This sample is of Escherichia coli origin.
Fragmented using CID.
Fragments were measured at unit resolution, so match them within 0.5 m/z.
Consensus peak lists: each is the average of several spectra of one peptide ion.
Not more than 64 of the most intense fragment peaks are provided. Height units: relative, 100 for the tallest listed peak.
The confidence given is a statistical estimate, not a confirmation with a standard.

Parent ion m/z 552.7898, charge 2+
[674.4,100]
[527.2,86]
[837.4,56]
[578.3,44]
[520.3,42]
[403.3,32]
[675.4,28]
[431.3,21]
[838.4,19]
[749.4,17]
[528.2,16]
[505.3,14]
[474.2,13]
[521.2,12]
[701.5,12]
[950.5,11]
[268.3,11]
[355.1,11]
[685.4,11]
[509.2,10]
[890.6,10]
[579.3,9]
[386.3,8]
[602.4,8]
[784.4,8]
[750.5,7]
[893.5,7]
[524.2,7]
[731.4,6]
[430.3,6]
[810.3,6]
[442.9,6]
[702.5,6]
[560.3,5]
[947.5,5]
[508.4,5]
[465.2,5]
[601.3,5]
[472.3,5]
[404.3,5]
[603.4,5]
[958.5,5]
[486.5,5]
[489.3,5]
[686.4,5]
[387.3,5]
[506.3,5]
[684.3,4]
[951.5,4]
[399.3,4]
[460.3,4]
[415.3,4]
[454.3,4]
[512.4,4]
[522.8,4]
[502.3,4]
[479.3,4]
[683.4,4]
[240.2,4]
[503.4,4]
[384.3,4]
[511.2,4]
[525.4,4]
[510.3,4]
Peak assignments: 674.4 is y6, 527.2 is y5, 837.4 is y7, 578.3 is b5, 403.3 is a4, 675.4 is b6, 431.3 is b4, 838.4 is y7 iso1, 528.2 is y5 iso1, 950.5 is y8, 268.3 is b3, 509.2 is y5-H2O, 579.3 is b5 iso1, 430.3 is y4, 560.3 is b5-H2O, 958.5 is b9, 951.5 is y8 iso1, 240.2 is a3
Putative peptide: GPLYFPPADK
Est. probability: 0.99
Formula: C54H77N11O14
Source protein: LPS-assembly lipoprotein LptM (lptM, P0ADN6)
Residues: 24-33
Organism: Escherichia coli
Stretches of unproven order: G1-P2, P7-D9